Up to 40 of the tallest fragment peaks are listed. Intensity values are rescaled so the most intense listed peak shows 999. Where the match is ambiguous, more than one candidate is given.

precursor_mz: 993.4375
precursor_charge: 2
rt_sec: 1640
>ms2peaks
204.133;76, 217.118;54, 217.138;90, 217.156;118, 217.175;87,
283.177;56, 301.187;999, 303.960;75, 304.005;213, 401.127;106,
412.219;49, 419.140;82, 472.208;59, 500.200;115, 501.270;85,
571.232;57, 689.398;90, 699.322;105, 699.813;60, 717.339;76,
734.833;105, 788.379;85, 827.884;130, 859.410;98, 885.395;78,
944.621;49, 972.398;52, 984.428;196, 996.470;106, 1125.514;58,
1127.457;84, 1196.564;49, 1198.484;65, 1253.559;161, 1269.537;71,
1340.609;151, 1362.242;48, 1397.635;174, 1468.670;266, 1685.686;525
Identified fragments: 204.133 (y2) | 301.187 (y3) | 501.270 (y5) | 717.339 (y7) | 788.379 (y8) | 859.410 (y9) | 996.470 (y10) | 1125.514 (y11) | 1196.564 (y12) | 1253.559 (y13) | 1340.609 (y14) | 1397.635 (y15) | 699.322 (y15++) | 1468.670 (y16) | 734.833 (y16++) | 827.884 (y18++) | 885.395 (y19++) | 419.140 (b4) | 1127.457 (b12) | 1198.484 (b13) | 1269.537 (b14) | 1685.686 (b18) | 283.177 (y3-H2O) | 412.219 (y4-H2O) | 401.127 (b4-H2O) | 500.200 (b5-H2O) | 571.232 (b6-H2O) | 972.398 (b11-H2O) | 984.428 (parent-H2O++)
Proposed sequence: SEDSVAGSGAEHAASEAEPGK (0.99)
Modified residues: none; Chemical formula: C79H124N24O36; Precursor mass error: -0.3 ppm; Bond coverage: 16 of 20; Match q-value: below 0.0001; From protein: A-kinase anchoring protein 12 (AKAP12, A0A3Q1MSB2); Precursor neutral mass: 1984.860 Da

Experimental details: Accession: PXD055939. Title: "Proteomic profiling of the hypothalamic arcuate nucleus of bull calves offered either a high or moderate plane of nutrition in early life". The sample under study is from Bos taurus. Conditions of this sample: material: hypothalamic arcuate nucleus. Enzyme: trypsin. Run on Q Exactive HF, fragmented with HCD.